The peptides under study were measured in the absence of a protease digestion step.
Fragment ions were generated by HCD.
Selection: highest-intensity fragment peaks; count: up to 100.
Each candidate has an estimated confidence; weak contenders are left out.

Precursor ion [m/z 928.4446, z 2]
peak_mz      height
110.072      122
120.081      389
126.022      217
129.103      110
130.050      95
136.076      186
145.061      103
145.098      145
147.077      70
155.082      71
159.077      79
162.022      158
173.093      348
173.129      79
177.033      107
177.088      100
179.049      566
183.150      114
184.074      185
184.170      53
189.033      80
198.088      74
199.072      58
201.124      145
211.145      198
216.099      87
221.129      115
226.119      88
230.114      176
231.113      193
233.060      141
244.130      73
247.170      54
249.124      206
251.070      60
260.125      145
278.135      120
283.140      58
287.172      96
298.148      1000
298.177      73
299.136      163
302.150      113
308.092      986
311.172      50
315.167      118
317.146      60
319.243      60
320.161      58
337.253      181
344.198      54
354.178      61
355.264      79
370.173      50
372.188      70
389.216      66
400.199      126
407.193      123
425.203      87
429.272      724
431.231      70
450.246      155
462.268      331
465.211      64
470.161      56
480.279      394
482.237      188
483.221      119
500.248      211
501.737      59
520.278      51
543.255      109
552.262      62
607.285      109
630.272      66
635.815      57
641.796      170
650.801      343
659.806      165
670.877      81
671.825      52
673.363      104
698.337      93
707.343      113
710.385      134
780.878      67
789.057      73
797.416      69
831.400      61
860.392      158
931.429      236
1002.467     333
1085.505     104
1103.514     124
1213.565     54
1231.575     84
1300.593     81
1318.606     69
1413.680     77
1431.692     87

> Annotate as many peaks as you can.
y2	177.088
y3	278.135
y4	425.203
b3	400.199
b9	860.392
b10	931.429
b11	1002.467
b11++	501.737
b12	1103.514
b12++	552.262
b13	1231.575
b14	1318.606
b14++	659.806
b15	1431.692
y2-H2O	159.077
y3-H2O	260.125
y4-H2O	407.193
y5-H2O	520.278
b12-H2O	1085.505
b12-H2O++	543.255
b13-H2O	1213.565
b13-H2O++	607.285
b14-H2O	1300.593
b14-H2O++	650.801
b15-H2O	1413.680
b15-H2O++	707.343
b16-H2O++	780.878
b17-H2O++	831.400
int. SGA-H2O	198.088
int. SGA	216.099
int. AAT-H2O	226.119
int. AAT	244.130
int. TQS-H2O	299.136
int. FTA-H2O	302.150
int. AAAT	315.167
int. TQS	317.146
int. FTA	320.161
int. AATQ	372.188
imm. H	110.072
imm. F	120.081
imm. Y	136.076

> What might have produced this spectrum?
YVHTGSSGAAATQSLFTAS [firm, 99%]

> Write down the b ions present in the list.
b3, b9, b10, b11, b12, b13, b14 and b15.